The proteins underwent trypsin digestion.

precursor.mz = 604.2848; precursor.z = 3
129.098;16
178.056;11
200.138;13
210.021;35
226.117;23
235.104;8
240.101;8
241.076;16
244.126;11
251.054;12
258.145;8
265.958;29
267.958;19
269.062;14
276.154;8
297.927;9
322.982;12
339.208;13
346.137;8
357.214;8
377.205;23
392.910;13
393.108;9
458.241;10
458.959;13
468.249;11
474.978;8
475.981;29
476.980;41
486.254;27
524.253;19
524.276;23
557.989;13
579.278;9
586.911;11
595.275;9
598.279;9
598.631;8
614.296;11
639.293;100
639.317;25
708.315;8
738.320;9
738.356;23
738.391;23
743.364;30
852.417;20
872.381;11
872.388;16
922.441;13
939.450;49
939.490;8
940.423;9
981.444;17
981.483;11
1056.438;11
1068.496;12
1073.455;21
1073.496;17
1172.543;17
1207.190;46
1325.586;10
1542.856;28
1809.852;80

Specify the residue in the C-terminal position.
K (lysine).

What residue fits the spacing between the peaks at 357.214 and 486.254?
Gap: 129.040 | Match: glutamate (E) | Residue mass: 129.043

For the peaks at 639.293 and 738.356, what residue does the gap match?
Here the gap is 99.063, a match for valine (V) with its residue mass of 99.068.

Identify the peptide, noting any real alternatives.
DKIEQEESNVDFTEK
ID confidence: 0.99

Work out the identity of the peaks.
226.117 [b2-H2O], 244.126 [b2], 258.145 [y2-H2O], 276.154 [y2], 339.208 [b3-H2O], 357.214 [b3], 377.205 [y3], 468.249 [b4-H2O], 486.254 [b4], 524.276 [y4], 598.279 [p-H2O+++], 639.293 [y5], 738.356 [y6], 743.364 [b6], 852.417 [y7], 872.388 [b7], 939.450 [y8], 1056.438 [b9-NH3], 1068.496 [y9], 1073.455 [b9], 1172.543 [b10], 1325.586 [y11]

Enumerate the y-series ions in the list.
y2, y3, y4, y5, y6, y7, y8, y9 and y11.